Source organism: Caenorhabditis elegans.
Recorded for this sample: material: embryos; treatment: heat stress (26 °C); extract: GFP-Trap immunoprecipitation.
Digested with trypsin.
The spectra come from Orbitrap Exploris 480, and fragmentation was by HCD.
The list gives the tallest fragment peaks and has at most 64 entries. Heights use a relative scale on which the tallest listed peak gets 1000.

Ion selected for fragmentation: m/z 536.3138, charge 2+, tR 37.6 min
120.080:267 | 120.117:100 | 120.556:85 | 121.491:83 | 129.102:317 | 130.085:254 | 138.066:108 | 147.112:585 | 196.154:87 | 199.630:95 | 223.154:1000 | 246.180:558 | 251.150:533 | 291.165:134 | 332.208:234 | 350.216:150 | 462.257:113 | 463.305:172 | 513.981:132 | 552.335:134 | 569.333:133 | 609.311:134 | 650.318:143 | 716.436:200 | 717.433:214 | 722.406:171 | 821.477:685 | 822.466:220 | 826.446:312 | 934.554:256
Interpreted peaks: 120.08 F immonium; 129.10 y1-H2O+; 130.09 y1-NH3+; 147.11 y1+; 223.15 a2+; 246.18 y2+; 251.15 b2+; 332.21 b3-H2O+; 350.22 b3+; 462.26 y4+; 463.31 b4+; 722.41 y6+; 821.48 y7+; 826.45 b7+; 934.55 y8+
Rank 1: HIVLFTDVK, almost certain, 99%
Precursor mass error: +0.6 ppm
Bond coverage: 7 of 8
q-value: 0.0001
From protein: Alpha-mannosidase (aman-1, Q20829)
Observed mass: 1070.613 Da